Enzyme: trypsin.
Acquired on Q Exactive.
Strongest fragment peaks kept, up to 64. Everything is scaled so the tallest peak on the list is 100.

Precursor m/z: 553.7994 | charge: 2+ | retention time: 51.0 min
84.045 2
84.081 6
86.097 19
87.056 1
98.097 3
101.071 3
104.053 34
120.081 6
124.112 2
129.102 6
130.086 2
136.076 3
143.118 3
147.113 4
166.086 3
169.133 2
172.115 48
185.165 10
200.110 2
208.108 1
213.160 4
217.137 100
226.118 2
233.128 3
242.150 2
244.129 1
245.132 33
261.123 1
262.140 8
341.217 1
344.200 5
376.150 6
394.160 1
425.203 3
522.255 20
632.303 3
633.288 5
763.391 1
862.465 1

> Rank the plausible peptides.
- MLVIQPYDK [0.99]

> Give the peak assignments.
y1 (147.11), y2 (262.14), y3 (425.20), y4 (522.26), y6 (763.39), y7 (862.47), b2 (245.13), b3 (344.20), y1-H2O (129.10), y1-NH3 (130.09), y2-H2O (244.13), y5-H2O (632.30), y5-NH3 (633.29), a2 (217.14), internal LV-CO (185.17), internal LV (213.16), internal QP (226.12), internal PY-CO (233.13), internal IQ (242.15), internal PY (261.12), internal VIQ (341.22), internal PYD (376.15), immonium Q-NH3 (84.05), immonium K-NH3 (84.08), immonium L/I (86.10), immonium Q (101.07), immonium M (104.05), immonium Y (136.08)

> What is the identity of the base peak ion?
That peak, m/z 217.137, is a2: the first 2 residues (ML), charge 1+, minus CO.

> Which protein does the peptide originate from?
Ribosome-recycling factor (frr, A0A0B6AGL3), residues 64 to 72.

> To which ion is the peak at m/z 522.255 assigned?
What appears at m/z 522.255 is y4, namely the last 4 residues (PYDK), charge 1+.